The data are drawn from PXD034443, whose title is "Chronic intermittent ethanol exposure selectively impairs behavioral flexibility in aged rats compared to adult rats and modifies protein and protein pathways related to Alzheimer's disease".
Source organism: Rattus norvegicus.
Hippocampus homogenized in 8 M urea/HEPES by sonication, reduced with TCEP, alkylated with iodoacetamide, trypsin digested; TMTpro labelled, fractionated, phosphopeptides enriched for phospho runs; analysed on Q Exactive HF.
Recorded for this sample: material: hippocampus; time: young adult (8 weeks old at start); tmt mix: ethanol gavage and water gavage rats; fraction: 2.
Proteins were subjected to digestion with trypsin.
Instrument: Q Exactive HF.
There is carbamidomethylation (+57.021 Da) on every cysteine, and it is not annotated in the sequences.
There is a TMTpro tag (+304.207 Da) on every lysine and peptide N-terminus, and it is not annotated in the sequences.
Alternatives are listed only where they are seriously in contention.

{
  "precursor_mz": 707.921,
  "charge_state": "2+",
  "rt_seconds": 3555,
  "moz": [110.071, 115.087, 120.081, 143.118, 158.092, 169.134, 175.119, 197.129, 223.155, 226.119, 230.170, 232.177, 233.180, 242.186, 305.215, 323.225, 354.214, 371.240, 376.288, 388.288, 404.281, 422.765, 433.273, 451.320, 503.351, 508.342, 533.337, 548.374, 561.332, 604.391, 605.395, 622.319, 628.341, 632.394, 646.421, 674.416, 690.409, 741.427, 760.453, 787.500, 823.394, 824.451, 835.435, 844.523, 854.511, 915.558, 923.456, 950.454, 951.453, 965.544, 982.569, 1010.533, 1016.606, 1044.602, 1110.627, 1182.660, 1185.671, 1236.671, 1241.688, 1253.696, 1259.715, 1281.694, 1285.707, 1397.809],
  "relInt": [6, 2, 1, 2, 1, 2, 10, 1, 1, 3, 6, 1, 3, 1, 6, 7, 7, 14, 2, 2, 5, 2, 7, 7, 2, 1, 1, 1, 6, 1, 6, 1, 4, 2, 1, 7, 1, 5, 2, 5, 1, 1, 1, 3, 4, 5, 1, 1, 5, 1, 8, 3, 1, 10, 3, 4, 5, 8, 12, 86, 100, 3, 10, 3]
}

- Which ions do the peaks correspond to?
  175.119 → y1 +R
371.240 → y3 +PV
628.341 → y6 +GAE
741.427 → y7 +L
854.511 → y8 +L
982.569 → y9 +Q
433.273 → b1 +Q
561.332 → b2 +Q
674.416 → b3 +L
787.500 → b4 +L
844.523 → b5 +G
915.558 → b6 +A
1044.602 → b7 +E
158.092 → y1-NH3
354.214 → y3-NH3
965.544 → y9-NH3
533.337 → a2
646.421 → a3
1016.606 → a7
305.215 → cleaved tag

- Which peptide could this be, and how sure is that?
  QQLLGAEPVR [99%]

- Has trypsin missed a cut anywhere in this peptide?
  None were missed.

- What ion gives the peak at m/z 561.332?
  m/z 561.332, ion b2, the first 2 residues (QQ), charge 1+.

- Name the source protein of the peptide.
  UBX domain protein 6 (Ubxn6, A0A0G2K012), residues 340 to 349.